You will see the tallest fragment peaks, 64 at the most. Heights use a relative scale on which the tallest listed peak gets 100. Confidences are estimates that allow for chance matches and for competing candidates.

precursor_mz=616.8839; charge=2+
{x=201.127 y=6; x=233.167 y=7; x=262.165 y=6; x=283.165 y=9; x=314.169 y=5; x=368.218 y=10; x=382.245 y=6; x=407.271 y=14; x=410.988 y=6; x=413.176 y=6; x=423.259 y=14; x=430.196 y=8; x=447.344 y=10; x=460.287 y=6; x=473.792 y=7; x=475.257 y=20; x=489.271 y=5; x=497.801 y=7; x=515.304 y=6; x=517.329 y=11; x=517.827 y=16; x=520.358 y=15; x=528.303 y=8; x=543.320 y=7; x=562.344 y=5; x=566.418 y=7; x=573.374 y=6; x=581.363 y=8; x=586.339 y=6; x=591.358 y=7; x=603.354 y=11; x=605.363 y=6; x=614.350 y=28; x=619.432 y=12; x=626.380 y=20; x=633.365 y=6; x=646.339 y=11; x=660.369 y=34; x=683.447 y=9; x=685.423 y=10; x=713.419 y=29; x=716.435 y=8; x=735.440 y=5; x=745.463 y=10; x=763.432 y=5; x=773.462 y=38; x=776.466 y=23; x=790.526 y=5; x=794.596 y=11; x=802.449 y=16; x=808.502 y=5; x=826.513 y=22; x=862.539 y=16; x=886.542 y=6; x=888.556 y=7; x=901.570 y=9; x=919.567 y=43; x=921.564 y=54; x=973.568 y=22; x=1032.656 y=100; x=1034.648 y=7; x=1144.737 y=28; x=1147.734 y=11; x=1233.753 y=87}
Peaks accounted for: y9 = 1032.656, y8 = 919.567, b7 = 713.419, b6 = 614.350, b8 = 826.513, b9 = 973.568, int. DVLF = 475.257, y7 = 862.539, y4 = 520.358, y3 = 407.271, y7-NH3^2+ = 423.259, y5 = 619.432, y8-H2O = 901.570, y6-H2O = 716.435, y8^2+ = 460.287, b2 = 201.127, y10^2+ = 573.374, b8-H2O = 808.502
ID: SLLGKDVLFLK (very high)
Modified residues: none | Theoretical neutral mass: 1231.7540 Da | Precursor mass error: -0.6 ppm | Matched intensity: 39% | Backbone bonds with an ion: 8 of 10

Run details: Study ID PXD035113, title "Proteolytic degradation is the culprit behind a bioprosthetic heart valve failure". Taxonomy: Homo sapiens. The digesting enzyme was trypsin. Measured on maXis.